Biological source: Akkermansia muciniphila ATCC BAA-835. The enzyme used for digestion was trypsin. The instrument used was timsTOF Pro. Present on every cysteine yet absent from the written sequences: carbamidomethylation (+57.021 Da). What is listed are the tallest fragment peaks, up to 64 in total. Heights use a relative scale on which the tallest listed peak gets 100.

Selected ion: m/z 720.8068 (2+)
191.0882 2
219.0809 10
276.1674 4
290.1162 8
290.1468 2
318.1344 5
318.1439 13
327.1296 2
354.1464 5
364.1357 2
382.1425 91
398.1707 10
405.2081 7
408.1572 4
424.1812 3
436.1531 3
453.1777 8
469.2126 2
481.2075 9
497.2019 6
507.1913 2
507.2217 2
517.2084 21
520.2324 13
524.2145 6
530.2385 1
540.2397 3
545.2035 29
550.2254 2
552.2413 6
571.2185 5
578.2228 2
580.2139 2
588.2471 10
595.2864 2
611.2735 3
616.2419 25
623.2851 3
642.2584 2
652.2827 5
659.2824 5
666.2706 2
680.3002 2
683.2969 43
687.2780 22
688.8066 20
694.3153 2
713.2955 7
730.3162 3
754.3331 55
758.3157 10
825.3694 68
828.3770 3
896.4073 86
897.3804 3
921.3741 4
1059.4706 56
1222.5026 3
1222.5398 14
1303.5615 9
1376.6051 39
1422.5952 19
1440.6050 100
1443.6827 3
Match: M[Oxidation]AYYAAAYDETR - 99%
Chemical formula: C63H89N15O22S | Theoretical neutral mass: 1439.6027 Da | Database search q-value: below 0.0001 | Measured neutral mass: 1439.599 Da | Order taken from the database: M1-A2, T11-R12
Fragment ions:
219.0809: b2
276.1674: y2
318.1439: b3-CH4SO
354.1464: a3
382.1425: b3
398.1707: int AYY
405.2081: y3
481.2075: b4-CH4SO
517.2084: a4
520.2324: y4
530.2385: y9++
545.2035: b4
552.2413: b5-CH4SO
588.2471: a5
616.2419: b5
659.2824: a6
666.2706: y5-NH3
683.2969: y5
687.2780: b6
688.8066: prec-CH4SO++
694.3153: b7-CH4SO
730.3162: a7
754.3331: y6
758.3157: b7
825.3694: y7
896.4073: y8
921.3741: b8
1059.4706: y9
1222.5398: y10
1440.6050: prec